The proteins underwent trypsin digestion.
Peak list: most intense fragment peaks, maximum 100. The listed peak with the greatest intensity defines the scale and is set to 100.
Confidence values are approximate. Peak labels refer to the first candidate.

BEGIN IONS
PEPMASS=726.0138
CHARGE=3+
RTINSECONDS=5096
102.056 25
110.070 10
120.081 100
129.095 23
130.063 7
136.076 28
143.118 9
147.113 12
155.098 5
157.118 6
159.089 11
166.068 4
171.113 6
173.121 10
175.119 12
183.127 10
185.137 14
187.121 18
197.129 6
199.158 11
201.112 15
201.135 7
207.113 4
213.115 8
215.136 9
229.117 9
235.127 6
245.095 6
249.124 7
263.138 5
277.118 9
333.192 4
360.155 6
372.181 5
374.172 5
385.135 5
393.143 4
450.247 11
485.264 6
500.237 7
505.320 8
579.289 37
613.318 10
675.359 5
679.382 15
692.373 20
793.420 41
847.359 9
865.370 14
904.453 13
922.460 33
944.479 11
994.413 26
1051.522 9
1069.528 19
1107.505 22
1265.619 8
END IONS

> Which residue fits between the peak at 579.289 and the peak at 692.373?
The match is leucine or isoleucine (L/I): gap 113.084, residue mass 113.084.

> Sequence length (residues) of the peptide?
It has 17 residues.

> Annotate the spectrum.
{"y1": 175.119, "y3": 450.247, "y4": 579.289, "y5": 692.373, "y6": 793.420, "y7": 922.460, "y8": 1069.528, "b3": 374.172, "b7": 865.370, "b8": 994.413, "b9": 1107.505, "y5-NH3": 675.359, "y7-H2O": 904.453, "y8-H2O": 1051.522, "b7-H2O": 847.359, "int EF-CO": 249.124, "int EF": 277.118, "int QEEL": 500.237, "imm E": 102.056, "imm F": 120.081}

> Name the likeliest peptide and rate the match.
FPEFSQEELFETIEQFR (confidence 0.99)